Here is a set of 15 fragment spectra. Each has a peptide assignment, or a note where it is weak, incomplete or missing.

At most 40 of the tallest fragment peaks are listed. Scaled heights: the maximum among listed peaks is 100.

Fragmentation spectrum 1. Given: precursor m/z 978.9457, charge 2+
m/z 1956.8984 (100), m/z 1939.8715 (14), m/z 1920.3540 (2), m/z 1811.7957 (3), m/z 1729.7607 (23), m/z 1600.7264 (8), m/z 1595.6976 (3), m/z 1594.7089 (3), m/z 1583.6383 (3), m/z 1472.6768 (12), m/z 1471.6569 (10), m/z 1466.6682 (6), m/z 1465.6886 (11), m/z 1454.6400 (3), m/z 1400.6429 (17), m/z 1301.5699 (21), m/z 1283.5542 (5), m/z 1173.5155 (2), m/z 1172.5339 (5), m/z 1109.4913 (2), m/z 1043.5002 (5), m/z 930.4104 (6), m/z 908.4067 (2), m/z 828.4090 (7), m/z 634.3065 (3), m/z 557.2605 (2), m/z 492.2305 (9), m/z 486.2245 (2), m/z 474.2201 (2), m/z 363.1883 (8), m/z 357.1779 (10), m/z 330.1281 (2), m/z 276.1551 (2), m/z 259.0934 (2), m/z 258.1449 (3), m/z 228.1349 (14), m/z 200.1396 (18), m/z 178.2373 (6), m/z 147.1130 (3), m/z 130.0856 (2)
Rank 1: NLEEAVEELSLTDESEK + a sodium ion in place of a proton (+21.982 Da) (site open)
Estimated confidence: 90%
Other possibilities: -
Assigned peaks: 130.0856 -> y1-NH3 | 147.1130 -> y1 | 200.1396 -> a2 | 228.1349 -> b2 | 258.1449 -> y2-H2O | 259.0934 -> internal EE | 276.1551 -> y2 | 330.1281 -> internal EEA | 357.1779 -> b3 | 363.1883 -> y3 | 474.2201 -> y4-H2O | 486.2245 -> b4 | 492.2305 -> y4 | 557.2605 -> b5 | 930.4104 -> y8 | 1043.5002 -> y9 | 1172.5339 -> y10 | 1283.5542 -> y11-H2O | 1301.5699 -> y11 | 1400.6429 -> y12 | 1454.6400 -> y13-NH3 | 1465.6886 -> b13 | 1471.6569 -> y13 | 1594.7089 -> b14 | 1600.7264 -> y14 | 1729.7607 -> y15 | 1956.8984 -> precursor

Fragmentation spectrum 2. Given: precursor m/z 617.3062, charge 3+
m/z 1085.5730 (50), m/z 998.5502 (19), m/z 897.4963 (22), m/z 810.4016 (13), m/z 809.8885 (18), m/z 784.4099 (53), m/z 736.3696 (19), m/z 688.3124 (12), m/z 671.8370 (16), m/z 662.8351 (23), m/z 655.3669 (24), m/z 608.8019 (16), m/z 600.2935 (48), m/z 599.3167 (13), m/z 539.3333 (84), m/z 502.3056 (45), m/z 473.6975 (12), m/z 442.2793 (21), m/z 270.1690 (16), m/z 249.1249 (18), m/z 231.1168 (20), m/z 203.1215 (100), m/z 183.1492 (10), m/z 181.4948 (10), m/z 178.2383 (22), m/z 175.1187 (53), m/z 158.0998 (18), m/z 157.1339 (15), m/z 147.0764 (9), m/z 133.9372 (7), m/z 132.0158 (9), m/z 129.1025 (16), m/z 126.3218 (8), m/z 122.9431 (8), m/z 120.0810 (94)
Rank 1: MVFEEQSTIEHMVLR at M+1
Estimated confidence: 99%
Other possibilities: -
Assigned peaks: 120.0810 -> imm. F | 175.1187 -> y1 | 203.1215 -> a2 | 231.1168 -> b2 | 655.3669 -> y5 | 662.8351 -> y11-H2O++ | 671.8370 -> y11++ | 736.3696 -> y12++ | 784.4099 -> y6 | 809.8885 -> y13++ | 897.4963 -> y7 | 998.5502 -> y8 | 1085.5730 -> y9

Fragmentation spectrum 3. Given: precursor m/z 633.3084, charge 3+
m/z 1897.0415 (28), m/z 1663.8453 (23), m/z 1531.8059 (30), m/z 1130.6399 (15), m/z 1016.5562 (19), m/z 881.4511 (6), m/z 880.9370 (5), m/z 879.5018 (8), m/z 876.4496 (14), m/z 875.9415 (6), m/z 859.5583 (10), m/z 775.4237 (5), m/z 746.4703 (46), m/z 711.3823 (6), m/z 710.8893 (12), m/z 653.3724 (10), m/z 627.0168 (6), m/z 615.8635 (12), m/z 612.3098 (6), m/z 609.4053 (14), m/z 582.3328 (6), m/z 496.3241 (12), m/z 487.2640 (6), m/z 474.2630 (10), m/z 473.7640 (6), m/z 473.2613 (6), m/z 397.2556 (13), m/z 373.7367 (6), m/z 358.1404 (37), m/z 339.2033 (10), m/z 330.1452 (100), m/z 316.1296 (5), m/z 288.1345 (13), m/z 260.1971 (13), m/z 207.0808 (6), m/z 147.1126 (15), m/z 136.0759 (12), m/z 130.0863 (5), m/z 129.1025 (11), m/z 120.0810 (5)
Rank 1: M(ox)SDQDW(diox)DLIHLVHLK
Estimated confidence: 85%
Other possibilities: -
Assigned peaks: 129.1025 -> y1-H2O | 130.0863 -> y1-NH3 | 147.1126 -> y1 | 207.0808 -> a2 | 260.1971 -> y2 | 373.7367 -> y6++ | 397.2556 -> y3 | 496.3241 -> y4 | 609.4053 -> y5 | 653.3724 -> y10++ | 710.8893 -> y11++ | 746.4703 -> y6 | 859.5583 -> y7 | 875.9415 -> y14++ | 1531.8059 -> y12-NH3 | 1663.8453 -> y13

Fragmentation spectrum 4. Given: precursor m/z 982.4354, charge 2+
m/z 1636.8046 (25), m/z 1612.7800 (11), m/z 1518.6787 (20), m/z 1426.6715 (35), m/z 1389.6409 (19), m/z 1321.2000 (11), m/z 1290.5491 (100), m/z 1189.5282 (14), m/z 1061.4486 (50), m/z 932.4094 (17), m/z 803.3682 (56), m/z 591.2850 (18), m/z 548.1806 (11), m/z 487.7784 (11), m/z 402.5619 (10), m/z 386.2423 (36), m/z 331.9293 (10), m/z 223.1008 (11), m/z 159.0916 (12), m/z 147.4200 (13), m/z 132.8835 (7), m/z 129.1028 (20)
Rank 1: TSWAEVTQEEPN(deam)SSNQR
Estimated confidence: 95%
Other possibilities: -
Assigned peaks: 159.0916 -> imm. W | 591.2850 -> y5 | 803.3682 -> y7 | 932.4094 -> y8 | 1061.4486 -> y9 | 1189.5282 -> y10 | 1290.5491 -> y11 | 1389.6409 -> y12 | 1518.6787 -> y13

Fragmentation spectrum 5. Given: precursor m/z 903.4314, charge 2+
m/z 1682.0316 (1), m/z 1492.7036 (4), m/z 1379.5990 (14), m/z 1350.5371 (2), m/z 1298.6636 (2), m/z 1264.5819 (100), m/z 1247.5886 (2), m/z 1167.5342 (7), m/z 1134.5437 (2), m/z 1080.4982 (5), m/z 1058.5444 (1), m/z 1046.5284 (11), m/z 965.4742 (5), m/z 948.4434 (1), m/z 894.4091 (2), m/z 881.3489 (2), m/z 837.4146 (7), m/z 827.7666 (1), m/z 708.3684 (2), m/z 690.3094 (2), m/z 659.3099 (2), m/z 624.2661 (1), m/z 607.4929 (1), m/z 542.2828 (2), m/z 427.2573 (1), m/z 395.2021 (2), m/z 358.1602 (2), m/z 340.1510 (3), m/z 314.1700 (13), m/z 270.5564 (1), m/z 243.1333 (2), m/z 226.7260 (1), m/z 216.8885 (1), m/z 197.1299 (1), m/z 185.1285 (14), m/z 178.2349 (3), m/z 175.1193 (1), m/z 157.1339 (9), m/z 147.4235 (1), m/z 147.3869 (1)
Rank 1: ALELDPSN(deam)QEALEGYR
Estimated confidence: 99%
Other possibilities: -
Assigned peaks: 157.1339 -> a2 | 175.1193 -> y1 | 185.1285 -> b2 | 243.1333 -> internal LE | 314.1700 -> b3 | 340.1510 -> internal ELD-H2O | 358.1602 -> internal ELD | 395.2021 -> y3 | 427.2573 -> b4 | 542.2828 -> b5 | 690.3094 -> y12++ | 708.3684 -> y6 | 837.4146 -> y7 | 948.4434 -> y8-NH3 | 965.4742 -> y8 | 1080.4982 -> y9 | 1167.5342 -> y10 | 1264.5819 -> y11 | 1379.5990 -> y12 | 1492.7036 -> y13

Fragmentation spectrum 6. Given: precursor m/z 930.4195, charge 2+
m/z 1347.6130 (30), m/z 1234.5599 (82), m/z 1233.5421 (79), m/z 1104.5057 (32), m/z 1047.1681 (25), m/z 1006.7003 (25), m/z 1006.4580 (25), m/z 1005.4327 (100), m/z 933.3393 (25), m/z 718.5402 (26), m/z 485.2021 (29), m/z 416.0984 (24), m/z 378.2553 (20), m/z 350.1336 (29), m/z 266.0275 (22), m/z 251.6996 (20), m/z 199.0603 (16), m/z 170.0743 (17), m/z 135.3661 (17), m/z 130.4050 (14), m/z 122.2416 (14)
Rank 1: FSDYIEVTQAHDYDR at M+1
Estimated confidence: 85%
Other possibilities: -
Assigned peaks: 350.1336 -> b3 | 1005.4327 -> y8 | 1104.5057 -> y9 | 1233.5421 -> y10

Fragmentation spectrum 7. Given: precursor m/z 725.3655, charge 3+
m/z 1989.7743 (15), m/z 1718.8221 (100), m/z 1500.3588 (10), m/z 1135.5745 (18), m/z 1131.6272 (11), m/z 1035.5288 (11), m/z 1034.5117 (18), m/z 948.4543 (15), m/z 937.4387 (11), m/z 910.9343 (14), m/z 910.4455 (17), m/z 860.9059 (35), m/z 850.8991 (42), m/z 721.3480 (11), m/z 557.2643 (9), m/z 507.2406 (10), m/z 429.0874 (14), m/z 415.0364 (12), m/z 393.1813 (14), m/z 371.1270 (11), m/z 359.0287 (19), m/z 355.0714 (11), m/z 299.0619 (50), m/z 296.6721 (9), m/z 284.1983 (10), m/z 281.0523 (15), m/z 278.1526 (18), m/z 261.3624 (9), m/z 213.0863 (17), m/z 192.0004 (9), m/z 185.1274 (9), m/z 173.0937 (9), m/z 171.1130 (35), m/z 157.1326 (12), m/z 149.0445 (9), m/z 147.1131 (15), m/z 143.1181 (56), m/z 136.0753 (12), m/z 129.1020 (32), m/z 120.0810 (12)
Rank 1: GILATPDFSHTGELQTLN(deam)MK
Estimated confidence: 90%
Other possibilities: -
Assigned peaks: 120.0810 -> imm. F | 129.1020 -> y1-H2O | 143.1181 -> a2 | 147.1131 -> y1 | 157.1326 -> internal LA-CO | 171.1130 -> b2 | 173.0937 -> internal AT | 185.1274 -> internal LA | 213.0863 -> internal PD | 278.1526 -> y2 | 284.1983 -> b3 | 393.1813 -> y3 | 850.8991 -> y15-H2O++ | 910.4455 -> y16++ | 937.4387 -> y17-NH3++ | 1034.5117 -> y9 | 1135.5745 -> y10 | 1718.8221 -> y15

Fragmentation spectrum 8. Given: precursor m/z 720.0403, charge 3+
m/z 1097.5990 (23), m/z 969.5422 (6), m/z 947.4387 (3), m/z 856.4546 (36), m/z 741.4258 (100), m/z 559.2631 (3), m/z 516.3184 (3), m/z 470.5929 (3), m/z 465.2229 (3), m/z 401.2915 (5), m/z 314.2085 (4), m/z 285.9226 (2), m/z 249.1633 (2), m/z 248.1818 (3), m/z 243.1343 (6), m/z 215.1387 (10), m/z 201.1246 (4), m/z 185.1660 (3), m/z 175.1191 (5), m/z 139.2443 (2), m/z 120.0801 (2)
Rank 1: LEATSQSTEIGAIDPQDLIR at M+1
Estimated confidence: 90%
Other possibilities: -
Assigned peaks: 175.1191 -> y1 | 215.1387 -> a2 | 243.1343 -> b2 | 401.2915 -> y3 | 516.3184 -> y4 | 741.4258 -> y6 | 856.4546 -> y7 | 947.4387 -> b9 | 969.5422 -> y8 | 1097.5990 -> y10

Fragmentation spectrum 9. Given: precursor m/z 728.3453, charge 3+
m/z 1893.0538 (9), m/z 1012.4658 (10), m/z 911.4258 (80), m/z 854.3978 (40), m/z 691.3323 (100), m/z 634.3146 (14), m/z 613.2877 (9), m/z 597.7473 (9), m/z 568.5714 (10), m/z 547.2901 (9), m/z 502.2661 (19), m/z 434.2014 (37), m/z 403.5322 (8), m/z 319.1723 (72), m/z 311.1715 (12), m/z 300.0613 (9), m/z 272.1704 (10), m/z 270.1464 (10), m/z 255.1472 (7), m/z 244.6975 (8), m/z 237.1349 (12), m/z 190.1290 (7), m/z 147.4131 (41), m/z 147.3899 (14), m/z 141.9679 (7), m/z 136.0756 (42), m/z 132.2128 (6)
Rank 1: LSSPGGSLNSPSSTGYGSIN(deam)GSR
Estimated confidence: 90%
Other possibilities: -
Assigned peaks: 136.0756 -> imm. Y | 270.1464 -> b3-H2O | 319.1723 -> y3 | 434.2014 -> y4 | 547.2901 -> y5 | 634.3146 -> y6 | 691.3323 -> y7 | 854.3978 -> y8 | 911.4258 -> y9 | 1012.4658 -> y10

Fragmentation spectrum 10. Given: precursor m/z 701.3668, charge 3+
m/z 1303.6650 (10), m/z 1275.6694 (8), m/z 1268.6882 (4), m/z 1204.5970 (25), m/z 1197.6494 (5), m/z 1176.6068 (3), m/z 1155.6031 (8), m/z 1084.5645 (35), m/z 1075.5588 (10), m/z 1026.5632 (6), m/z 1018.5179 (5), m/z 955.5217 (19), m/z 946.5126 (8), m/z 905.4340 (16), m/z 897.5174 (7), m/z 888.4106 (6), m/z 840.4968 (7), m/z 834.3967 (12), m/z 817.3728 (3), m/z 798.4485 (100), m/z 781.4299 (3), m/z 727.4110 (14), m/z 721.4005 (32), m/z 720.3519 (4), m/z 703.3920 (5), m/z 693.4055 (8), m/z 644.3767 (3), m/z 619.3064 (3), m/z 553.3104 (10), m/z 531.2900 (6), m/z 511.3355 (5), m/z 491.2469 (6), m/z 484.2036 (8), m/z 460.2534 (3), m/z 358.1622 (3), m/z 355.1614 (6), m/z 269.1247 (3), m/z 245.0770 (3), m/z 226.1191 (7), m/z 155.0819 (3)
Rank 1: ERPGLPAPQEEVPGLAVGER at M+1
Estimated confidence: 90%
Other possibilities: -
Assigned peaks: 155.0819 -> internal PG | 226.1191 -> internal PQ | 269.1247 -> b2-NH3 | 355.1614 -> internal PQE | 358.1622 -> internal EEV | 460.2534 -> y4 | 484.2036 -> internal PQEE | 531.2900 -> y5 | 553.3104 -> b5 | 644.3767 -> y6 | 693.4055 -> a7 | 703.3920 -> b7-H2O | 721.4005 -> b7 | 798.4485 -> y8 | 897.5174 -> y9 | 946.5126 -> b9 | 1026.5632 -> y10 | 1075.5588 -> b10 | 1155.6031 -> y11 | 1176.6068 -> a11 | 1204.5970 -> b11 | 1275.6694 -> a12 | 1303.6650 -> b12
Probably co-isolated: RLLQSELDELANTQGTADK (3+), giving 491.2469 -> y5 | 511.3355 -> b4 | 619.3064 -> y6 | 720.3519 -> y7 | 727.4110 -> b6 | 834.3967 -> y8 | 840.4968 -> b7 | 905.4340 -> y9 | 955.5217 -> b8 | 1018.5179 -> y10 | 1084.5645 -> b9 | 1197.6494 -> b10 | 1268.6882 -> b11

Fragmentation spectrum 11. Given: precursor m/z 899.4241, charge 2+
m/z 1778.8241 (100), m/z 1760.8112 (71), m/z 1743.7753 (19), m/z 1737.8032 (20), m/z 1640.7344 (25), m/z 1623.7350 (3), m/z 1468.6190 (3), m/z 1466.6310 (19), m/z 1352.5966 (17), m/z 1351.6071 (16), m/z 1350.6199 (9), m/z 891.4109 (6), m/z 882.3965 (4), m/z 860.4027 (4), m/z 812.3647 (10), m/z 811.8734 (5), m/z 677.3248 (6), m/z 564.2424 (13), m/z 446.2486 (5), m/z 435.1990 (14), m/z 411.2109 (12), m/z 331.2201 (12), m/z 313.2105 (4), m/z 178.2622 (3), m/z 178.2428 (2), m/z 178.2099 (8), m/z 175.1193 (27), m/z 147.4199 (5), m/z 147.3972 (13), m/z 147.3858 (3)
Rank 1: RYDELPPMYADDRR at M+1
Estimated confidence: 99%
Other possibilities: -
Assigned peaks: 175.1193 -> y1 | 313.2105 -> y2-H2O | 331.2201 -> y2 | 435.1990 -> b3 | 446.2486 -> y3 | 564.2424 -> b4 | 677.3248 -> b5 | 811.8734 -> b13++ | 812.3647 -> y13-NH3++ | 1351.6071 -> b11 | 1466.6310 -> b12 | 1640.7344 -> y13

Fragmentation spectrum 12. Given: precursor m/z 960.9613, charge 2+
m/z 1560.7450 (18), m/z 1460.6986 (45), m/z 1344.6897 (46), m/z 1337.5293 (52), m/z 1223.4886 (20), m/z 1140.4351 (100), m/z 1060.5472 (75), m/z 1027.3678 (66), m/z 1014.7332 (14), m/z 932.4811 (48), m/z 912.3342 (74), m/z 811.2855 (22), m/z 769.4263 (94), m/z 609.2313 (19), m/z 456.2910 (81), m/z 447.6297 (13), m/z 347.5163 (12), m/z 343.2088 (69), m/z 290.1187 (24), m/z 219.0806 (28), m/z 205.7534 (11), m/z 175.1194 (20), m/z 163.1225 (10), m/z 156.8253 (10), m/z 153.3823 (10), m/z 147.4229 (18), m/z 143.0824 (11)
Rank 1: SMAATN(deam)GNIQYPTDIPAR
Estimated confidence: 90%
Other possibilities: -
Assigned peaks: 143.0824 -> internal AA | 175.1194 -> y1 | 219.0806 -> b2 | 290.1187 -> b3 | 343.2088 -> y3 | 456.2910 -> y4 | 769.4263 -> y7 | 932.4811 -> y8 | 1060.5472 -> y9 | 1344.6897 -> y12 | 1560.7450 -> y14

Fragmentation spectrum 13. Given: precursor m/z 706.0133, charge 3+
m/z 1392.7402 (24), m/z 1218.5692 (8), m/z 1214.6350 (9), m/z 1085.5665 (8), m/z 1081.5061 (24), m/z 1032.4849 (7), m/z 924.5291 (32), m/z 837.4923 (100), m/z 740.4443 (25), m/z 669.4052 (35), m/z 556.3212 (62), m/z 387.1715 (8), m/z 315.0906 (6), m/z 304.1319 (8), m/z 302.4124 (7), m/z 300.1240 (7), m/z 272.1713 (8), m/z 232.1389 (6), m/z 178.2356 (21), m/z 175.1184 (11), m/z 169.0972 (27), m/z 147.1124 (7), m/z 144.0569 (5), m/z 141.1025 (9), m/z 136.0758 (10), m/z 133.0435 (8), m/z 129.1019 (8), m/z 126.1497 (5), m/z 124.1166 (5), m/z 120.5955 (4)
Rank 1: VGM(ox)VTPSDDLC(cam)SPAIAVNPR at M+1
Estimated confidence: 90%
Other possibilities: -
Assigned peaks: 129.1019 -> a2 | 133.0435 -> imm. C(cam) | 141.1025 -> internal PA-CO | 169.0972 -> internal PA | 175.1184 -> y1 | 272.1713 -> y2 | 304.1319 -> b3 | 556.3212 -> y5 | 669.4052 -> y6 | 740.4443 -> y7 | 837.4923 -> y8 | 924.5291 -> y9

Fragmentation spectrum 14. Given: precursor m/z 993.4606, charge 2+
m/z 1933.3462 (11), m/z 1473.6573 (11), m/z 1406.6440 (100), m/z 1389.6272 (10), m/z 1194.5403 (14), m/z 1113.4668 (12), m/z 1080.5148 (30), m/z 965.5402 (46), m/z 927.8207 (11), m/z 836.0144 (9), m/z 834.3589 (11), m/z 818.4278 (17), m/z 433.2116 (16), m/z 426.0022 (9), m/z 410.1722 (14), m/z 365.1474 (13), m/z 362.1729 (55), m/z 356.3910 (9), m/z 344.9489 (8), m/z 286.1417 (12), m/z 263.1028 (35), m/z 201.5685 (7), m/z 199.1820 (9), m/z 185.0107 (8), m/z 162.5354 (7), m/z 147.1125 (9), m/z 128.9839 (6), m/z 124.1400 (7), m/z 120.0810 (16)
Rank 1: FDVAFPDNN(deam)FATEEQLK
Estimated confidence: 80%
Other possibilities: FDVAFPDN(deam)NFATEEQLK, 15%
Same sequence; the site is what is uncertain.
Assigned peaks (first sequence): 120.0810 -> imm. F | 147.1125 -> y1 | 263.1028 -> b2 | 286.1417 -> internal DVA | 362.1729 -> b3 | 433.2116 -> b4 | 818.4278 -> y7 | 1080.5148 -> y9 | 1194.5403 -> y10 | 1389.6272 -> y12-NH3 | 1406.6440 -> y12

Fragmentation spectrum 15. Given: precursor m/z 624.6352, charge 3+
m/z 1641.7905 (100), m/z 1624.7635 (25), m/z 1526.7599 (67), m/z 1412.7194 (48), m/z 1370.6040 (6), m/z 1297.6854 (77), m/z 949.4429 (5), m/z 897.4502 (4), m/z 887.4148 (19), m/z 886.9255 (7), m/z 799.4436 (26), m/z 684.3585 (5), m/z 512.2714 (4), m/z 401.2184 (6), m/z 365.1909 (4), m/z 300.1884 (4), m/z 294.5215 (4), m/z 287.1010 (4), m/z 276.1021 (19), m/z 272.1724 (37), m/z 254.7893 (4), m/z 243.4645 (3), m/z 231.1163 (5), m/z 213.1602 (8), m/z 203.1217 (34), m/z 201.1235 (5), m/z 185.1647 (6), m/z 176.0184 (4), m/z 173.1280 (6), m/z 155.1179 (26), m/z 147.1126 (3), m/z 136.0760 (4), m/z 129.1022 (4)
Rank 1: VMDNN(deam)GNVLDIREEPR
Estimated confidence: 85%
Other possibilities: VMDN(deam)NGNVLDIREEPR, 5%
Same sequence; the site is what is uncertain.
Assigned peaks (first sequence): 185.1647 -> internal VL-CO | 203.1217 -> a2 | 213.1602 -> internal VL | 231.1163 -> b2 | 272.1724 -> y2 | 287.1010 -> internal NN(deam)G | 401.2184 -> y3 | 799.4436 -> y6 | 886.9255 -> y15++ | 897.4502 -> y7-NH3 | 1297.6854 -> y11 | 1412.7194 -> y12 | 1526.7599 -> y13 | 1624.7635 -> y14-NH3 | 1641.7905 -> y14

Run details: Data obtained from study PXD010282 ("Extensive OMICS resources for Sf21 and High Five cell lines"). Species listed for the study: Spodoptera frugiperda and Trichoplusia ni. The protease here was trypsin. Note that fragments of known charge are reported as if singly charged.